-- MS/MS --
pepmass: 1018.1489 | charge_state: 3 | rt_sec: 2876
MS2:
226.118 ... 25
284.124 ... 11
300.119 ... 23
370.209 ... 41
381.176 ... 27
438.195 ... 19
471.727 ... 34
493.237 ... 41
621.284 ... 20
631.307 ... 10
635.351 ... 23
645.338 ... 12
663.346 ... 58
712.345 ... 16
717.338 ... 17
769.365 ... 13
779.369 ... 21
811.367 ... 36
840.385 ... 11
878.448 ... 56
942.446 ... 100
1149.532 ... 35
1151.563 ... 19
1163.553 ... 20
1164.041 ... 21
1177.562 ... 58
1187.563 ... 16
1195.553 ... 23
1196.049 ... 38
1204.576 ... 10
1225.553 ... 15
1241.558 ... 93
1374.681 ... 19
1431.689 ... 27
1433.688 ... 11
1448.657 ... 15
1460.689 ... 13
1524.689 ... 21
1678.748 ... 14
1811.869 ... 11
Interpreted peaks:
m/z 717.338: y7
m/z 942.446: y10
m/z 471.727: y10++
m/z 1241.558: y13
m/z 621.284: y13++
m/z 811.367: y17++
m/z 1678.748: y18
m/z 1195.553: y25++
m/z 663.346: b8
m/z 1374.681: b15
m/z 1431.689: b16
m/z 1811.869: b20
m/z 878.448: y10-CH4SO
m/z 1177.562: y13-CH4SO
m/z 779.369: y17-CH4SO++
m/z 1163.553: y25-CH4SO++
m/z 645.338: b8-H2O
m/z 635.351: a8
m/z 226.118: PQ internal
m/z 284.124: PGE internal
m/z 300.119: GEP[+15.9949] internal
m/z 381.176: PPGE internal
m/z 493.237: P[+15.9949]GPPGA internal
m/z 1196.049: y25++ M+1
Putative IDs:
1. GLP[+15.9949]GPPGAPGPQGFQGPPGEP[+15.9949]GEPGASGPM[+15.9949]GPR (0.10)
2. GLP[+15.9949]GPPGAPGPQGFQGPPGEP[+15.9949]GEPGASGP[+15.9949]MGPR (0.10)
3. GLPGPP[+15.9949]GAPGPQGFQGPPGEP[+15.9949]GEPGASGPM[+15.9949]GPR (0.10)
4. GLP[+15.9949]GPPGAPGPQGFQGPPGEP[+15.9949]GEPGASGPMGP[+15.9949]R (0.10)
The fragments leave the site open.
Observed mass: 3051.425 Da

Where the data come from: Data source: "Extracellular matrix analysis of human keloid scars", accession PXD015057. Source species: Homo sapiens. Conditions of this sample: material: dermis (de-epithelialized skin); extract: 4 M guanidine hydrochloride (integral ECM fraction). Digestion protease: trypsin. Measured on Q Exactive.